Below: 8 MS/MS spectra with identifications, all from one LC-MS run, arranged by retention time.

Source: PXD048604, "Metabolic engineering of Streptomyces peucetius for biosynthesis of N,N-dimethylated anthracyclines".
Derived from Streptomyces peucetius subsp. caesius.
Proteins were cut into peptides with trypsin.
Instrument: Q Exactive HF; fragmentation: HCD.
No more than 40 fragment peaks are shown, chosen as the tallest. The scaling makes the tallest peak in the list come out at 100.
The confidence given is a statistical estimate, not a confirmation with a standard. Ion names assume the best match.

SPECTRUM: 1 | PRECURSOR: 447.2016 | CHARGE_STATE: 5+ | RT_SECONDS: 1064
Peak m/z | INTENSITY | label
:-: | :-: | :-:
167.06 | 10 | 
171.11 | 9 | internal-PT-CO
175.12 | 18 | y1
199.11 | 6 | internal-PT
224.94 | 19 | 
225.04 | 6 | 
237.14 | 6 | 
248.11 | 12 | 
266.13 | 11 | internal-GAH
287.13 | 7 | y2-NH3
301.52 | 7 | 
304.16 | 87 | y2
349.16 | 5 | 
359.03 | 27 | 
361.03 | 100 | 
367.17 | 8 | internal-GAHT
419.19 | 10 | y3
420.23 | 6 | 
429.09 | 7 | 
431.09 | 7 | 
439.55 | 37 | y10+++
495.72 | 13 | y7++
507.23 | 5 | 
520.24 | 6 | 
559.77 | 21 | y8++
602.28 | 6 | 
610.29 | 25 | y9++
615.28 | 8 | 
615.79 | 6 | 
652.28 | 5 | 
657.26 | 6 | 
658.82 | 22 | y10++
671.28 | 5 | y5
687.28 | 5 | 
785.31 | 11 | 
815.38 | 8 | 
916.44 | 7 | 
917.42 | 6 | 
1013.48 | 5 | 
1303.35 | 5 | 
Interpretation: MGAHTTSDDPTKYRHDDER
Conf.: 0.90
Molecular formula: C90H138N30O35S
Backbone bonds with an ion: 8 of 18
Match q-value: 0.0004

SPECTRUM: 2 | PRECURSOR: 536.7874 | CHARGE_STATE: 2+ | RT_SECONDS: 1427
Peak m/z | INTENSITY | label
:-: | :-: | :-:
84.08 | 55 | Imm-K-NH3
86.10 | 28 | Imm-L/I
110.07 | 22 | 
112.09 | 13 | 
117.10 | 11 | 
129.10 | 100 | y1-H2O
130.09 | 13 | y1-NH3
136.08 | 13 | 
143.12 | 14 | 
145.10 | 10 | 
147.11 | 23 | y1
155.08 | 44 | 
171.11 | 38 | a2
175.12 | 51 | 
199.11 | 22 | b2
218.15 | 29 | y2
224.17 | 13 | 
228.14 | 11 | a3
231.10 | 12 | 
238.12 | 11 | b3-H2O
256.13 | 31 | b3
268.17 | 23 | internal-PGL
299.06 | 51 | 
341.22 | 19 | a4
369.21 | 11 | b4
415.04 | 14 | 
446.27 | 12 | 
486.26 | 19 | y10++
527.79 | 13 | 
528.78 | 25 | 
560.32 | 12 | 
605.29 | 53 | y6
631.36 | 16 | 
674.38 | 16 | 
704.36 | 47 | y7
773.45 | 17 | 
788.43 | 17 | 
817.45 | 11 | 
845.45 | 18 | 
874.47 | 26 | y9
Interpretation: TPGLVGSQDAK
Conf.: 0.99
Molecular formula: C45H77N13O17
Backbone bonds with an ion: 7 of 10
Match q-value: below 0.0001
From protein: Helicase C-terminal domain-containing protein (OGH68_16225, A0ABY6IHR4)
Species: Streptomyces peucetius

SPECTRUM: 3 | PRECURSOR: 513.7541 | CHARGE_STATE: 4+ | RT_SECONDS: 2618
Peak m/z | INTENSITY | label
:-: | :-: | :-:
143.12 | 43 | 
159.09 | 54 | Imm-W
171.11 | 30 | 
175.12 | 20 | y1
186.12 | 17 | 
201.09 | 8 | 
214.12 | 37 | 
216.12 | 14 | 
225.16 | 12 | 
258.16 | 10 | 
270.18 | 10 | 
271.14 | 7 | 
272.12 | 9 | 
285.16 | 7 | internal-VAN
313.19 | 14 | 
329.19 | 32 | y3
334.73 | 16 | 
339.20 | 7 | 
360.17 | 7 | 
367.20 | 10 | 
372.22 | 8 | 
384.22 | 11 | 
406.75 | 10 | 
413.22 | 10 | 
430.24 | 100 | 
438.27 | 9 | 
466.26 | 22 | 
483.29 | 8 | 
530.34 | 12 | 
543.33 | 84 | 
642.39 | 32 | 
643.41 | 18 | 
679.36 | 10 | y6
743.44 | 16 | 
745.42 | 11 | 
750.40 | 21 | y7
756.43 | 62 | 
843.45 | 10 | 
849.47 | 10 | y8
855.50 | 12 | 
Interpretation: MGSGKGSPEWWVANVHPGR
Conf.: 0.90
Molecular formula: C91H134N28O25S
Backbone bonds with an ion: 5 of 18
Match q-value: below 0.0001
From protein: Large ribosomal subunit protein uL16 (rplP, A0ABY6IAK6)
Species: Streptomyces peucetius
Further peaks fit a co-eluting peptide: GLVNVLPTGR (2+), giving 171.11: b2, 270.18: b3, 384.22: b4, 430.24: y4, 483.29: b5, 543.33: y5, 642.39: y6, 756.43: y7, 855.50: y8

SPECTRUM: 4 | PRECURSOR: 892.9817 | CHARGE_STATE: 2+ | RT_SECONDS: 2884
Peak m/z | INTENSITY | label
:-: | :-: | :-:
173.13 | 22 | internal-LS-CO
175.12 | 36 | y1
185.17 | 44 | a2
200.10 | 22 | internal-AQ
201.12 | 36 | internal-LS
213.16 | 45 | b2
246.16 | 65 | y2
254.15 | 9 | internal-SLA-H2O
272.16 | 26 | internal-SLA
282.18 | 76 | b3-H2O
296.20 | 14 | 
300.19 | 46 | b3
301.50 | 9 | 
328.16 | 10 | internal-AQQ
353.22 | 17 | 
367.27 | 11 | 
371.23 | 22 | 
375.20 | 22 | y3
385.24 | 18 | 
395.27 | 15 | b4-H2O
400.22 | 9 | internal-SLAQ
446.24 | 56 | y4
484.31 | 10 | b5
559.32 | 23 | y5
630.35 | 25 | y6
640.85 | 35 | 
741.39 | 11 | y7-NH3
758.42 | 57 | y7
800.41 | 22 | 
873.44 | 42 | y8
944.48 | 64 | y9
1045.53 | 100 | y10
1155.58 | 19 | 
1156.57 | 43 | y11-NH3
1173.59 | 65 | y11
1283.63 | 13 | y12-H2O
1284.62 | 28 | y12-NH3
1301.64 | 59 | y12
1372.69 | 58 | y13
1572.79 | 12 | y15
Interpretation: VLSLAQQTADQAIAEAR
Conf.: 0.99
Molecular formula: C75H129N23O27
Backbone bonds with an ion: 15 of 16
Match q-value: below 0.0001
From protein: Cell wall synthesis protein Wag31 (OGH68_09060, A0ABY6I4E7)
Species: Streptomyces peucetius

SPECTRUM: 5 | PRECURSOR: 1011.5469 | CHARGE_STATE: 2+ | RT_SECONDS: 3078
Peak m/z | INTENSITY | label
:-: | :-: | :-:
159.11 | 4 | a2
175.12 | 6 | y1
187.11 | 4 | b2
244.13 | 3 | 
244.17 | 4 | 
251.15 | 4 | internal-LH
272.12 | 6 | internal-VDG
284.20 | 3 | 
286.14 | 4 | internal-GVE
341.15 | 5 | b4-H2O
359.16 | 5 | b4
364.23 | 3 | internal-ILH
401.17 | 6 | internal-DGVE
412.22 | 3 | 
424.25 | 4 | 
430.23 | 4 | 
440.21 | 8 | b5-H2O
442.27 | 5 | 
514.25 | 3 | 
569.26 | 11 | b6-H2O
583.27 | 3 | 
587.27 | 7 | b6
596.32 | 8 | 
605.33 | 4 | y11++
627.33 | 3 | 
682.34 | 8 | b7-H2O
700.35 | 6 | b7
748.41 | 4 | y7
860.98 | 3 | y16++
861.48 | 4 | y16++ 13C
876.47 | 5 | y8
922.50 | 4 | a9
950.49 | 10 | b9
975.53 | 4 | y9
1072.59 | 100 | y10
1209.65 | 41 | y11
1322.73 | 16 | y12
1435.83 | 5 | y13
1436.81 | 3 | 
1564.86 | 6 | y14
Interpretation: SVDGVEILHPVQANAVFAR
Conf.: 0.99
Molecular formula: C90H144N26O27
Backbone bonds with an ion: 12 of 18
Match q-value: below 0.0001

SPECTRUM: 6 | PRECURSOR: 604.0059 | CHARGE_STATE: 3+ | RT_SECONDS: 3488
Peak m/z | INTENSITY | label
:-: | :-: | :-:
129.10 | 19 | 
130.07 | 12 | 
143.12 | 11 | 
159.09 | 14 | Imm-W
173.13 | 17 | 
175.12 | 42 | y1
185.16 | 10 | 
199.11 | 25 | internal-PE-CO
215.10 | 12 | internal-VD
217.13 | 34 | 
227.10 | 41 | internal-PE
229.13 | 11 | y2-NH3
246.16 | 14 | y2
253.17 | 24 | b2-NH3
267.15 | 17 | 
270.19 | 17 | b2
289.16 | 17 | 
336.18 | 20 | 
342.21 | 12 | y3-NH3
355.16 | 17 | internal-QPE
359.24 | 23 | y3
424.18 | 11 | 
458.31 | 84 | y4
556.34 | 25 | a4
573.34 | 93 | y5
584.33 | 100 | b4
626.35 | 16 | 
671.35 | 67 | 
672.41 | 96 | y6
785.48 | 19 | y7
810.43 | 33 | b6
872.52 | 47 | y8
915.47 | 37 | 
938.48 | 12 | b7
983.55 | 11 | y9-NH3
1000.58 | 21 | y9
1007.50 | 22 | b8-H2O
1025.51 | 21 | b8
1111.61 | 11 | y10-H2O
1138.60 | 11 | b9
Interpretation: LRWQPEQSLVDVLAR
Conf.: 0.99
Molecular formula: C81H132N24O23
Backbone bonds with an ion: 11 of 14
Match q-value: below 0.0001

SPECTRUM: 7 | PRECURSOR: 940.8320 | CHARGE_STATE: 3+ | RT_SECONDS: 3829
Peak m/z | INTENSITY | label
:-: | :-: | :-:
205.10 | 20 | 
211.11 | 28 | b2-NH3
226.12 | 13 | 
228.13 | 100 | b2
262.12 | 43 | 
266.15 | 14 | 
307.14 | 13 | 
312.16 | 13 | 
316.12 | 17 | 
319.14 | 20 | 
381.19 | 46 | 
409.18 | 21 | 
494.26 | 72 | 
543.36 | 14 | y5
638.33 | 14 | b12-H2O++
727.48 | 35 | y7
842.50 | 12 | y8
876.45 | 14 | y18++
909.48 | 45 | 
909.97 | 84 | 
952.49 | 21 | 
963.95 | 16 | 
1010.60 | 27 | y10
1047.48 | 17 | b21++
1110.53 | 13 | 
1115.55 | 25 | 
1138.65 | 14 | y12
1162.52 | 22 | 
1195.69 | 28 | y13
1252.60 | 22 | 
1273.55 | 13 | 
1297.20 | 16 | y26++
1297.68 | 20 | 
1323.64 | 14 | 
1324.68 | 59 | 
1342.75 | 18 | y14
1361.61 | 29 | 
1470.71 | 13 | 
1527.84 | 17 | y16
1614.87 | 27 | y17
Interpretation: VQVDTLEGNLHSGQFGGAAPDALAALIR
Conf.: 0.90
Molecular formula: C123H198N36O40
Backbone bonds with an ion: 11 of 27
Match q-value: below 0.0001
Further peaks fit a co-eluting peptide: GFGFIEQDGGGADVFAHYSNIATSGFR (3+), giving 205.10: b2, 262.12: b3, 952.49: y9, 1115.55: y10, 1323.64: y12, 1470.71: y13

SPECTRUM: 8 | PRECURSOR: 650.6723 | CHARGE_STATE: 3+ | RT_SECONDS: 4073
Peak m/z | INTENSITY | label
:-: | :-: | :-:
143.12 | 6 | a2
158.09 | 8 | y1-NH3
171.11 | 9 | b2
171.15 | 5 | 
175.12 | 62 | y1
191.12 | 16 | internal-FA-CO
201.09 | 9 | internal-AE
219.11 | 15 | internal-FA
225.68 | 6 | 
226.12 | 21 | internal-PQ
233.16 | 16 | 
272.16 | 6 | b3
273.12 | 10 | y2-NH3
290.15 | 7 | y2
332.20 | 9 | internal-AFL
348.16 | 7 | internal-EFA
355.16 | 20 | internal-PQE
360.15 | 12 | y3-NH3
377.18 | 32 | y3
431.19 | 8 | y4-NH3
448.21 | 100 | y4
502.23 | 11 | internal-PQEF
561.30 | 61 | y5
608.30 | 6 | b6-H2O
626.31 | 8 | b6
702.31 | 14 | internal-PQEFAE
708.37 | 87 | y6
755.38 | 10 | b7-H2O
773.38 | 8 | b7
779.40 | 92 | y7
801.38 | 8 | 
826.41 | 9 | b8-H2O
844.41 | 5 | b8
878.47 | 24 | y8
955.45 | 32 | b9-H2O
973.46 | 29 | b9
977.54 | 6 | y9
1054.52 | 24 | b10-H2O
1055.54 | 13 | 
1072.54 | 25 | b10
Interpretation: LGTPQEFAEVVAFLASDR
Conf.: 0.99
Molecular formula: C88H136N22O28
Backbone bonds with an ion: 14 of 17
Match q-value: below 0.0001